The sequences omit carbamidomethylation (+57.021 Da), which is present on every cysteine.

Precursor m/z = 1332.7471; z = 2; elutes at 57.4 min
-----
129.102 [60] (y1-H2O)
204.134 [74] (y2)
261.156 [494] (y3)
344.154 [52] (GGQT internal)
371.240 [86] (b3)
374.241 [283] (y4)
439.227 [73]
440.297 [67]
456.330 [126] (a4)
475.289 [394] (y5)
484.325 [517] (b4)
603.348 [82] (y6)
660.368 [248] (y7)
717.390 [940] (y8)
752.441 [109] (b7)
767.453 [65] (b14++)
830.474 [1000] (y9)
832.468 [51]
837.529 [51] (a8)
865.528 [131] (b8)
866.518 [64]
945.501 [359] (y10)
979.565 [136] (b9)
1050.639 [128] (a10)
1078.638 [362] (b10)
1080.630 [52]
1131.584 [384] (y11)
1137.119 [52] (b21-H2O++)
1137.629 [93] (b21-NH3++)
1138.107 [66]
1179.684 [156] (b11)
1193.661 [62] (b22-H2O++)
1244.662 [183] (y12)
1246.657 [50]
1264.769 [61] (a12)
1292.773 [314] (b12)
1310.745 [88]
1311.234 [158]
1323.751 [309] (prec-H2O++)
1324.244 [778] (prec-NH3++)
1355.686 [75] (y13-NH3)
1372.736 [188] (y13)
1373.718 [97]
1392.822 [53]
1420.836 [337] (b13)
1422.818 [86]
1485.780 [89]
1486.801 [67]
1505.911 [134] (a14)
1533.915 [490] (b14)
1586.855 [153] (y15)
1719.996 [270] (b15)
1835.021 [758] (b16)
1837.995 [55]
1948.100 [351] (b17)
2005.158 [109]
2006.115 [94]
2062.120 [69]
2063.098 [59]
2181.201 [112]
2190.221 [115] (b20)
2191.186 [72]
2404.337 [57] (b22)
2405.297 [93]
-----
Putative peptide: RITLPGNLNVTLQIWDIGGQTIGGK
Match probability: 99%
Close rivals: -
Calculated mass: 2663.4759 Da
Precursor error: +1.4 ppm
Share of listed intensity explained: 86%
Bond coverage: 19 of 24
Source protein: Ras-related protein Rab-28 (RAB28, P51157)
Taxon: Homo sapiens
Observed mass: 2663.480 Da
Order not shown by the fragments: R1-T3, P5-N7, G24-K25

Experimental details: The sample under study is from Homo sapiens. Proteolysis was carried out with trypsin. Ion dissociation was performed by HCD.